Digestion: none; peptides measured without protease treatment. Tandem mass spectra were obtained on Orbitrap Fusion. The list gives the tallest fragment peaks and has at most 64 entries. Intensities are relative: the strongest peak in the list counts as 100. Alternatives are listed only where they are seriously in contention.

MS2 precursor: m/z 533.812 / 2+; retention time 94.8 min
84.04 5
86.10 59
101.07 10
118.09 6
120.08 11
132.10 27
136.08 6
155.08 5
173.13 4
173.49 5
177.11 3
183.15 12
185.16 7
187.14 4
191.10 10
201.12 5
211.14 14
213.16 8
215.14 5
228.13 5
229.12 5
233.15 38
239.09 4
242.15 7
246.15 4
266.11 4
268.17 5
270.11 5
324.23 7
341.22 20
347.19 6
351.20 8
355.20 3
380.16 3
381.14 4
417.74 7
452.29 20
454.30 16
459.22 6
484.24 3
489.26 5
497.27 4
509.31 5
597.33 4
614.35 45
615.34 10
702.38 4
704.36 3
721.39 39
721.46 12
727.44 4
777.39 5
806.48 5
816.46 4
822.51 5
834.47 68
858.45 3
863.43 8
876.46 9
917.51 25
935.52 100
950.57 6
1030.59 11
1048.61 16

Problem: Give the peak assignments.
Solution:
m/z 132.10: y1+
m/z 233.15: y2+
m/z 615.34: y6+
m/z 211.14: b2+
m/z 324.23: b3+
m/z 452.29: b4+
m/z 509.31: b5+
m/z 721.39: b7+
m/z 834.47: b8+
m/z 935.52: b9+
m/z 215.14: y2-H2O+
m/z 597.33: y6-H2O+
m/z 704.36: b7-NH3+
m/z 816.46: b8-H2O+
m/z 917.51: b9-H2O+
m/z 183.15: a2+
m/z 806.48: a8+
m/z 155.08: internal-GP
m/z 201.12: internal-DI-CO
m/z 229.12: internal-DI
m/z 242.15: internal-LQ
m/z 270.11: internal-GPD
m/z 84.04: imm Q-NH3
m/z 86.10: imm L/I
m/z 101.07: imm Q

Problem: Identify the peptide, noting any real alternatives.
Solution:
1) PLLQGPDITL [very high, 99%]
Apparently also in the isolation window: VLQLPGLTQV/2 at m/z 534.33, with y1+ 118.09, b2+ 213.16, y2+ 246.15, b3+ 341.22, y3+ 347.19, b4+ 454.30, y6+ 614.35, b7+ 721.46, y7+ 727.44, b8+ 822.51, b9+ 950.57